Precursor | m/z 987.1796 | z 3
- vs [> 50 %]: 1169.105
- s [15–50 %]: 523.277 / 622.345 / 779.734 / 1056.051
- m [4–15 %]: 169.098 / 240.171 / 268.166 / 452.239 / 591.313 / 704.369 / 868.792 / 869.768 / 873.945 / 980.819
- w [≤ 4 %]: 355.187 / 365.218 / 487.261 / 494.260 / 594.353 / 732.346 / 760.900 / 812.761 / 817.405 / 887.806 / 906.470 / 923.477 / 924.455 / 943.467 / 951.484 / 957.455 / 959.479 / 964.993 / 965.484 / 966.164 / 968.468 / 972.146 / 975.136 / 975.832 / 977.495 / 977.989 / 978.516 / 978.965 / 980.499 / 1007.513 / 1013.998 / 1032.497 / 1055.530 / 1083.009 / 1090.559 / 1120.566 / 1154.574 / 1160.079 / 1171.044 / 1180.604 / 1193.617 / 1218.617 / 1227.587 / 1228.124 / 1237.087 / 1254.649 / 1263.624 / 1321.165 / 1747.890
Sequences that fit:
* LELPAVPEPPAVPEPPEGLDSGSGKAHLR - 90%
Elemental formula: C132H211N35O42; Monoisotopic mass: 2958.5451 Da; Precursor mass error: -9.5 ppm; Matched intensity: 46%; Neutral mass: 2958.517 Da; Residues the ladder does not order: L1-L3, P4-A5, P10-A11, P13-E14, P15-R29
Peaks accounted for: y_23^2 = 1169.11 | y_21^2 = 1056.05 | y_26^3 = 868.79 | int(PAV) = 268.17 | y_17^2 = 873.95 | int(PAVPEP) = 591.31 | y_15^2 = 760.90 | y_24^2 = 1218.62 | y_20^2 = 1007.51 | int(PAVPE) = 494.26 | y_12-17 = 1180.60 | y_22^2 = 1120.57 | y_18^2 = 923.48 | y_23-18^2 = 1160.08 | int(PAVP) = 365.22

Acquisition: Experimental condition: run type: standard. MS2 fragmentation method: HCD. Material: synthetic peptides.